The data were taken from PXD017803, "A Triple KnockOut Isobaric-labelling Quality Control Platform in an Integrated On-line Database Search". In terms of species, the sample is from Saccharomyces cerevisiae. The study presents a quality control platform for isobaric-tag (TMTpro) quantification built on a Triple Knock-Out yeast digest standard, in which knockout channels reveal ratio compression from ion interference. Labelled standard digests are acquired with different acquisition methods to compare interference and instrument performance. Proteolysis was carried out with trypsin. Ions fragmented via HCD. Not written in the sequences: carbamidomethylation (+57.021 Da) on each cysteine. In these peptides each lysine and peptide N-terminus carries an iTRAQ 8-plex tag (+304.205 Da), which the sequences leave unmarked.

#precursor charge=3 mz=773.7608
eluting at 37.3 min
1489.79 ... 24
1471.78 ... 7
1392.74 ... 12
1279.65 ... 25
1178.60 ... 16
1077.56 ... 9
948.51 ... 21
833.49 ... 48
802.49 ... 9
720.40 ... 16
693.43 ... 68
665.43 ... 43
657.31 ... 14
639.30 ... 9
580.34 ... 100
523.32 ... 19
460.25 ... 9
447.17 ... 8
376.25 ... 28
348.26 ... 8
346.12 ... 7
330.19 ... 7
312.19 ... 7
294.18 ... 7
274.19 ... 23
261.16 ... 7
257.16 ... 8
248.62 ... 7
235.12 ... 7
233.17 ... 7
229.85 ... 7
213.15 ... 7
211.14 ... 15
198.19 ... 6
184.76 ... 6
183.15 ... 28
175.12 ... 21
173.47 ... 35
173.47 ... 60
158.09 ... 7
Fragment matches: 158.09 y1-NH3+, 175.12 y1+, 183.15 internal PL-CO, 211.14 internal PL, 233.17 internal IF-CO, 235.12 internal HP, 257.16 y2-NH3+, 261.16 internal IF, 274.19 y2+, 294.18 internal PLT-H2O, 312.19 internal PLT, 346.12 internal TED, 348.26 a1+, 376.25 b1+, 447.17 internal TTED, 460.25 y4+, 523.32 b2+, 580.34 b3+, 657.31 internal PLTTED, 665.43 a4+, 693.43 b4+, 720.40 y6+, 833.49 y7+, 948.51 y8+, 1077.56 y9+, 1178.60 y10+, 1279.65 y11+, 1392.74 y12+, 1471.78 y13-H2O+, 1489.79 y13+
Hits: {"AFGIHPLTTEDIFLGEVR": "99%"}
Monoisotopic mass: 2318.2577 Da
Mass error: +1.2 ppm
Bond coverage: 15 of 17
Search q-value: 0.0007
Protein's organism: Saccharomyces cerevisiae
Observed mass: 2318.261 Da
Order not fixed by the main ion series: F13-L14, G15-E16